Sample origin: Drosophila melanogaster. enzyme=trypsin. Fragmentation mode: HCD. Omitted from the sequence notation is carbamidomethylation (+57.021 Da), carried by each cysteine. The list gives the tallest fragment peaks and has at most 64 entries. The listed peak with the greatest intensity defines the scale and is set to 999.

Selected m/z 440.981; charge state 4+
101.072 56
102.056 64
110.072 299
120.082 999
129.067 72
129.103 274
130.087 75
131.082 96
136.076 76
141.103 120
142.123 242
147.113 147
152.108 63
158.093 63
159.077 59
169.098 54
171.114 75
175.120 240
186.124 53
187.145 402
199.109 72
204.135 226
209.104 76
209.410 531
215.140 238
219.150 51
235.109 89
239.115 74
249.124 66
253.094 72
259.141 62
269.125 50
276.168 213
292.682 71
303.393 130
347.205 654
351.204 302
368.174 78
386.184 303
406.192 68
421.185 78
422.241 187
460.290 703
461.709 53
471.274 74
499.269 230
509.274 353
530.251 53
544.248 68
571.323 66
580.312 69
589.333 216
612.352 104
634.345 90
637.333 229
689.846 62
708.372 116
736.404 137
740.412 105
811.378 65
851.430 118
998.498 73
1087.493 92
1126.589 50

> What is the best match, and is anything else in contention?
ITPAHDKFDFELATR
Posterior probability: 99%

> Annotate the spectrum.
y(1) (175.120) | y(2) (276.168) | y(3) (347.205) | y(4) (460.290) | y(5) (589.333) | y(6) (736.404) | y(7) (851.430) | y(8) (998.498) | y(9) (1126.589) | y(11)^2 (689.846) | b(2) (215.140) | y(1)-NH3 (158.093) | y(2)-NH3 (259.141) | y(5)-H2O (571.323) | a(2) (187.145) | int PA-CO (141.103) | int PA (169.098) | int TP-CO (171.114) | int TP (199.109) | int AH (209.104) | int HD (253.094) | int PAHD (421.185) | imm. E (102.056) | imm. H (110.072) | imm. F (120.082)
Likely interfering peptide: FTHILAGASAFGK/3 at m/z 440.58, with y(1) (147.113) | y(2) (204.135) | b(2) (249.124) | y(3) (351.204) | b(3) (386.184) | y(4) (422.241) | b(4) (499.269) | y(5) (509.274) | y(6) (580.312) | b(5) (612.352) | y(7) (637.333) | y(8) (708.372) | b(7) (740.412)